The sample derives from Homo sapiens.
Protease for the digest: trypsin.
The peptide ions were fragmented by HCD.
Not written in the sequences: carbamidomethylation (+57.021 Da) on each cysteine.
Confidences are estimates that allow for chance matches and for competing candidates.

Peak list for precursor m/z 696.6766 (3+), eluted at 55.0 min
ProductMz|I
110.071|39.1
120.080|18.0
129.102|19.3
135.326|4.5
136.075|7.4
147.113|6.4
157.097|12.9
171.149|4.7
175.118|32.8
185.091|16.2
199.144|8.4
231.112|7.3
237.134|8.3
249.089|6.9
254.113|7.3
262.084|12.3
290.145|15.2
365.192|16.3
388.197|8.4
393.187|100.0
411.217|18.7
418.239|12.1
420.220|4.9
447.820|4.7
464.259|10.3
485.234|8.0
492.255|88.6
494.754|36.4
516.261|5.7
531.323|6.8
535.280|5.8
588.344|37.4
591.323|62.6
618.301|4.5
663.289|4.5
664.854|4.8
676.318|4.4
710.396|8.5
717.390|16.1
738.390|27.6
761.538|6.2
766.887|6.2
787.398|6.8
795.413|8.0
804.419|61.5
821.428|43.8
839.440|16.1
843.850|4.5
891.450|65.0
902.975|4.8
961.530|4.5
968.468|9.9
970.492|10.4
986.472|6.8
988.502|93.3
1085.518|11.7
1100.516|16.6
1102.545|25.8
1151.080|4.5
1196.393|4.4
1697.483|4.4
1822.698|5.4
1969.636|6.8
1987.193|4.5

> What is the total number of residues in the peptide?
Number of residues: 18.

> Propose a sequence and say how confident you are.
[Carbamyl]-N[Deamidated]LHVVFTMNPSSEGLKDR (high)

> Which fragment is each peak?
110.071 -> imm(H), 120.080 -> imm(F), 157.097 -> internal-PS-CO, 171.149 -> internal-VV-CO, 175.118 -> y1, 185.091 -> internal-PS, 199.144 -> internal-VV, 237.134 -> internal-HV, 254.113 -> b2-H2O, 290.145 -> y2, 418.239 -> y3, 494.754 -> y9²⁺, 531.323 -> y4, 588.344 -> y5, 717.390 -> y6, 787.398 -> y7-NH3, 804.419 -> y7, 891.450 -> y8, 968.468 -> b8-H2O, 970.492 -> y9-H2O, 986.472 -> b8, 988.502 -> y9, 1085.518 -> y10-NH3, 1100.516 -> b9, 1102.545 -> y10

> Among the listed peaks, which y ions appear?
y1, y2, y3, y4, y5, y6, y7, y8, y9 and y10.

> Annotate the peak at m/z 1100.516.
The signal at m/z 1100.516 is annotated b9: the first 9 residues (NLHVVFTMN), charge 1+.

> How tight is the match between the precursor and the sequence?
The deviation from the calculated m/z of 696.6775 is -1.3 ppm.

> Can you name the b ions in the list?
b8 and b9.